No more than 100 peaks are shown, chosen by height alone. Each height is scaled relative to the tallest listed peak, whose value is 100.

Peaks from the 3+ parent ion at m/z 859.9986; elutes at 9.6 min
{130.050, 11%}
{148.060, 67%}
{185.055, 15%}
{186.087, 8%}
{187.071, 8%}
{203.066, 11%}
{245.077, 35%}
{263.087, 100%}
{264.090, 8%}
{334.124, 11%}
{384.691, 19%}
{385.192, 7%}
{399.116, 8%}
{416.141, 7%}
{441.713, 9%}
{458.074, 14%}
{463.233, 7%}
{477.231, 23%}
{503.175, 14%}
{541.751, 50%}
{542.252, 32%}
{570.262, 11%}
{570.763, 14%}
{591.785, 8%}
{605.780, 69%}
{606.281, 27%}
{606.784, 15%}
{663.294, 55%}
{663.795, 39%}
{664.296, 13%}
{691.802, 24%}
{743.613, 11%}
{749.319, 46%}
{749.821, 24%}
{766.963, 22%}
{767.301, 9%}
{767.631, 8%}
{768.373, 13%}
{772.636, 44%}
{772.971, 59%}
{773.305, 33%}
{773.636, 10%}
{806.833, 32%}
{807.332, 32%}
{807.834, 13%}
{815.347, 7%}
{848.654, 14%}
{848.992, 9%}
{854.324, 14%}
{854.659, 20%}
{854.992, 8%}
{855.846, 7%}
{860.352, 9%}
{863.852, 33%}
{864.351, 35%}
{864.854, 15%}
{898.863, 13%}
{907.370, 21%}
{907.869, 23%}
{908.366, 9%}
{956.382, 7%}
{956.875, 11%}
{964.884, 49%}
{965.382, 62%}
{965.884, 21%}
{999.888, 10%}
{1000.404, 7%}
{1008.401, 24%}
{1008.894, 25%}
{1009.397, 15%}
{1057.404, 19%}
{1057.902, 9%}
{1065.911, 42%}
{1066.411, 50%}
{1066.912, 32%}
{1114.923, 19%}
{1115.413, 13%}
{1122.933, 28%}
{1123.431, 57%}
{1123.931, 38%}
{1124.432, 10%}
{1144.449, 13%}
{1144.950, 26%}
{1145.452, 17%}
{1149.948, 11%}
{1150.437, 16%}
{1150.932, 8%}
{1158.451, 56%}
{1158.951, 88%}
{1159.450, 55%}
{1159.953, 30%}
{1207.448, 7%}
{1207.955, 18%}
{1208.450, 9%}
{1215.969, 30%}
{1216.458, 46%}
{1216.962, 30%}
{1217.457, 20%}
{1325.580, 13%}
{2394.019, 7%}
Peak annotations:
148.060	y1
263.087	y2
334.124	y3
768.373	b6
384.691	b6 2+
441.713	b7 2+
477.231	b8 2+
541.751	b9 2+
570.262	b10 2+
605.780	b11 2+
1325.580	b12
663.294	b12 2+
691.802	b13 2+
749.319	b14 2+
806.833	b15 2+
863.852	b16 2+
907.370	b17 2+
964.884	b18 2+
1008.401	b19 2+
1065.911	b20 2+
1122.933	b21 2+
1158.451	b22 2+
1215.969	b23 2+
130.050	y1-H2O
245.077	y2-H2O
898.863	b17-NH3 2+
999.888	b19-NH3 2+
1057.404	b20-NH3 2+
1149.948	b22-NH3 2+
1207.448	b23-NH3 2+
854.324	precursor-NH3 3+
185.055	internal SD-H2O
186.087	internal NA
187.071	internal EG
203.066	internal SD
416.141	internal DNAD
264.090	y2 iso1
385.192	b6 2+ iso1
542.252	b9 2+ iso1
570.763	b10 2+ iso1
606.281	b11 2+ iso1
606.784	b11 2+ iso2
663.795	b12 2+ iso1
664.296	b12 2+ iso2
749.821	b14 2+ iso1
807.332	b15 2+ iso1
807.834	b15 2+ iso2
854.659	precursor-NH3 3+ iso1
854.992	precursor-NH3 3+ iso2
864.351	b16 2+ iso1
864.854	b16 2+ iso2
907.869	b17 2+ iso1
908.366	b17 2+ iso2
965.382	b18 2+ iso1
965.884	b18 2+ iso2
1008.894	b19 2+ iso1
1009.397	b19 2+ iso2
1057.902	b20-NH3 2+ iso1
1066.411	b20 2+ iso1
1066.912	b20 2+ iso2
1123.431	b21 2+ iso1
1123.931	b21 2+ iso2
1124.432	b21 2+ iso3
1158.951	b22 2+ iso1
1159.450	b22 2+ iso2
1159.953	b22 2+ iso3
1207.955	b23-NH3 2+ iso1
1208.450	b23-NH3 2+ iso2
Best hit: RERPNDNAEGADGDDNSDSDNADE
ID confidence: almost certain
Modified residues: none; Chemical formula: C95H144N34O51; Error: +0.8 ppm; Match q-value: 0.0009; Protein: Small ribosomal subunit protein bS6 (rpsF, Q9HUM9); Protein positions: 116-139; Taxon: Pseudomonas aeruginosa

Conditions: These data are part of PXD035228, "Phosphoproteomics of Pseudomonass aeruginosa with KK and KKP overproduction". Sample from Pseudomonas aeruginosa PAO1. Digestion was done with trypsin. Mass spectrometer: Q Exactive HF. Fragmentation method: HCD.